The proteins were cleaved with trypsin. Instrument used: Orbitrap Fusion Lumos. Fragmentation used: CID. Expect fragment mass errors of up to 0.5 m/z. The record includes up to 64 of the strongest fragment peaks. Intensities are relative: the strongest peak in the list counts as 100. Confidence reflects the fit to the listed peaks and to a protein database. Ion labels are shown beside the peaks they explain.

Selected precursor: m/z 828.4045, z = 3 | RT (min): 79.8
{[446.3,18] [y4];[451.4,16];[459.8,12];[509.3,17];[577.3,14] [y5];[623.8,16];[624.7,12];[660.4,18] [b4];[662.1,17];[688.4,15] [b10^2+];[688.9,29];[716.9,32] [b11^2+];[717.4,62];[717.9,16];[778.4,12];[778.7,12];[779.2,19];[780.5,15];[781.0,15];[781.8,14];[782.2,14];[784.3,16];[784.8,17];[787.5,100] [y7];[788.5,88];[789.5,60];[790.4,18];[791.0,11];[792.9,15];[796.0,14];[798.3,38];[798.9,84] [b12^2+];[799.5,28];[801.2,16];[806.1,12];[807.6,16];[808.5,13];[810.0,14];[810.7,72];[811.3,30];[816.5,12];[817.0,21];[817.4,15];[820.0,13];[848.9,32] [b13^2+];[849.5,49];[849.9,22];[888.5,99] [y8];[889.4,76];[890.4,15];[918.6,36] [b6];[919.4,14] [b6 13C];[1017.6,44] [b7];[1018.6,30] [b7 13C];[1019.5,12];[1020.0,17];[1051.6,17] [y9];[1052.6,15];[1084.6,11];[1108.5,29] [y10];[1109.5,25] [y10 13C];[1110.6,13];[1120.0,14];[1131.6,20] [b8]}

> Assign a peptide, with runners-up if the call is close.
[TMTpro]-GANLEEVNDEGYTPLMEAAR
Reliability: 0.99

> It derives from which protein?
Ankyrin repeat and KH domain-containing protein 1 (ANKHD1, Q8IWZ3), residues 461 to 480.

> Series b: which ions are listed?
b4, b6, b7, b8, b10, b11, b12 and b13.

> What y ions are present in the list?
y4, y5, y7, y8, y9 and y10.